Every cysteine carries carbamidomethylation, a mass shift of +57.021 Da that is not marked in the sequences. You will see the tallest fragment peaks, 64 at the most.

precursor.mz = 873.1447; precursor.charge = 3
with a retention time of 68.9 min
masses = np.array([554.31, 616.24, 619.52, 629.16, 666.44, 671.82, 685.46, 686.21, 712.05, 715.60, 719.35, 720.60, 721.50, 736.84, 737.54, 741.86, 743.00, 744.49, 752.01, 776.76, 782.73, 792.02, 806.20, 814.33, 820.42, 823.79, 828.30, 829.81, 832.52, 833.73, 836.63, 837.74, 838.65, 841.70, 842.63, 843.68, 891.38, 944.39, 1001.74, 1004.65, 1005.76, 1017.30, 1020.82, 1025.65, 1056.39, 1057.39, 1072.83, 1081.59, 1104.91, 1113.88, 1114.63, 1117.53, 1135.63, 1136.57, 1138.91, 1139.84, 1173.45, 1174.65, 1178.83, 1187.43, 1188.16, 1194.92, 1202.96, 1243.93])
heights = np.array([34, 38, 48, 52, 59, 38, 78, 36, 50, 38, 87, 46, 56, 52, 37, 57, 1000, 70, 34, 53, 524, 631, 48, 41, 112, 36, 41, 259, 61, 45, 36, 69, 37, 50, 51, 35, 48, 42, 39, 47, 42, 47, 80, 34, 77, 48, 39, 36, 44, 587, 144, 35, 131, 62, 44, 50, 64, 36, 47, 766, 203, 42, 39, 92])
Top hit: IVQFQSKPNTILLPHHADADFLL
P(correct): 0.99
Mods: none
Molecular formula: C122H189N31O33
Precursor error: +2.2 ppm
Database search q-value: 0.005
Measured neutral mass: 2616.412 Da
Peptide ends: one end was not made by the enzyme
Fragment matches: 743.00 [b20+++]; 792.02 [b21+++]; 829.81 [b22+++ or y22-H2O+++]; 1113.88 [b20++]; 1135.63 [y10]; 1136.57 [y10 isotope]; 1187.43 [b21++]; 1243.93 [b22++ or y22-H2O++]

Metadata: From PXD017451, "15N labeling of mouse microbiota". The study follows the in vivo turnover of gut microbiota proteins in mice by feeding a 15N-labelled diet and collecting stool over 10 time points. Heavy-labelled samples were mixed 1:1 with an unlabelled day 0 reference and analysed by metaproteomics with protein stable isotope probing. The sample: organism: Mus musculus gut microbiota; material: stool; treatment: 15N-labelled diet; mixture: labelled sample plus unlabelled day 0 reference. The digesting enzyme was trypsin. Instrument: LTQ Orbitrap Elite, CID. Low-resolution MS/MS; allow 0.5 m/z on fragment masses.